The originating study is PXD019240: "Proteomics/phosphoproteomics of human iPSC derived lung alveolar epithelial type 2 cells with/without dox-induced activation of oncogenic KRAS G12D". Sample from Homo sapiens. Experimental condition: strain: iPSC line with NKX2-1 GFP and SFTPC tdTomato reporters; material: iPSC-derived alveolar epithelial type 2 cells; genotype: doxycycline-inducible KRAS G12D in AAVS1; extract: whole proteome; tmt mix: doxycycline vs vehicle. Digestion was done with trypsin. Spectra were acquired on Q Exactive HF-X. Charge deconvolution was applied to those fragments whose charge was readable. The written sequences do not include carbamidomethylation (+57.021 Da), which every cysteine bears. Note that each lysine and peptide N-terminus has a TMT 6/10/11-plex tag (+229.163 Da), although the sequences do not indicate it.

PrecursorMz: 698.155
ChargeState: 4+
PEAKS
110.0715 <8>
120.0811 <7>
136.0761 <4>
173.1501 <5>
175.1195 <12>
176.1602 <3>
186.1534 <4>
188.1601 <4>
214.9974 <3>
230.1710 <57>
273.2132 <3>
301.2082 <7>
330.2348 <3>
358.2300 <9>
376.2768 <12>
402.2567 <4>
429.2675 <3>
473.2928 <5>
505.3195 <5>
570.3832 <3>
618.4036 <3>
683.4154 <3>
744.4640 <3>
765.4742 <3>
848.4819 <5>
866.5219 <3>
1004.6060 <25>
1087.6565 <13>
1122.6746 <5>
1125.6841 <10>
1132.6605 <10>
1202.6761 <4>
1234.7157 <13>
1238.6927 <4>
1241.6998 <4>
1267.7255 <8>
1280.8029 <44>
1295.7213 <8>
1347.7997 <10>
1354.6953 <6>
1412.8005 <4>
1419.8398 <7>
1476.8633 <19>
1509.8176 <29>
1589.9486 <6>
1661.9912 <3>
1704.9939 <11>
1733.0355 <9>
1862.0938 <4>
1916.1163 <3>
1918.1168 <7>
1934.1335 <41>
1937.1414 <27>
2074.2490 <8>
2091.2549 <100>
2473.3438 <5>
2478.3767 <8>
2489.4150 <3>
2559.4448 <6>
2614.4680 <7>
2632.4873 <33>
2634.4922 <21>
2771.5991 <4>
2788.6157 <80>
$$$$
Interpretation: ATAMGKNYVN[+0.9840]GKTFLEK, 98%
Mods: deamidation on N10; Matched intensity: 27%; Bond coverage: 11 of 16; Observed mass: 2788.591 Da
What each peak is: 230.17 -> cleaved tag, 1280.80 -> y_7, 1509.82 -> b_10, 376.28 -> y_1, 1132.66 -> b_7, 1295.72 -> b_8, 1267.73 -> a_8, 120.08 -> imm(F), 301.21 -> b_1, 473.29 -> b_3, 505.32 -> y_2, 136.08 -> imm(Y), 402.26 -> b_2, 2489.42 -> y_16, 866.52 -> y_5, 273.21 -> a_1, 765.47 -> y_4, 618.40 -> y_3